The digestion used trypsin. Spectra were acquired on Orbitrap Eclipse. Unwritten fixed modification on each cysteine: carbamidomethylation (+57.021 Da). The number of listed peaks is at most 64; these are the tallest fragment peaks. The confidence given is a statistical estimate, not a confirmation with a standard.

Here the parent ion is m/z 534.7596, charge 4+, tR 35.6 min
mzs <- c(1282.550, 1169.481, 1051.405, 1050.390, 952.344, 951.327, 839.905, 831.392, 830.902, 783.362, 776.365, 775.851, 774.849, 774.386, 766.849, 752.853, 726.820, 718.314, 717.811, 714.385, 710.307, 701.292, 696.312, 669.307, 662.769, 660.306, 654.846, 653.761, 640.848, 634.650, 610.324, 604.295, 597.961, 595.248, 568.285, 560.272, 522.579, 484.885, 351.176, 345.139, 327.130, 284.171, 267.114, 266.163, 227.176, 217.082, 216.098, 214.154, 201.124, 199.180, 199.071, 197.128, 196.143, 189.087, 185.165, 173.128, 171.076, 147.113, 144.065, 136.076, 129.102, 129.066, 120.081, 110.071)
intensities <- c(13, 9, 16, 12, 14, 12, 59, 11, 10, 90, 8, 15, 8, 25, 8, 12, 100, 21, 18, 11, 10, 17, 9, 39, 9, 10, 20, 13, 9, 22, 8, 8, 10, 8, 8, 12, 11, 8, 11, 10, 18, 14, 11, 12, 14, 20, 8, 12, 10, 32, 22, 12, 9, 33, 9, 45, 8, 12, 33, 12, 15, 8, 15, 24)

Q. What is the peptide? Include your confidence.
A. DTQILLDMQNRHEEEHK
Probability correct: 99%
Other possibilities: none in contention

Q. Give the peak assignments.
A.
110.07  immonium H
129.10  y1-H2O+
147.11  y1+
189.09  a2+
199.07  b2-H2O+
199.18  int(IL-CO)
217.08  b2+
227.18  int(IL)
266.16  y2-H2O+
284.17  y2+
327.13  b3-H2O+
345.14  b3+
484.89  y11+++
522.58  y12+++
560.27  y13+++
597.96  y14+++
660.31  y10-H2O++
669.31  y10++
717.81  y11-H2O++
718.31  y11-NH3++
726.82  y11++
774.85  y12-NH3++
783.36  y12++
830.90  y13-H2O++
831.39  y13-NH3++
839.91  y13++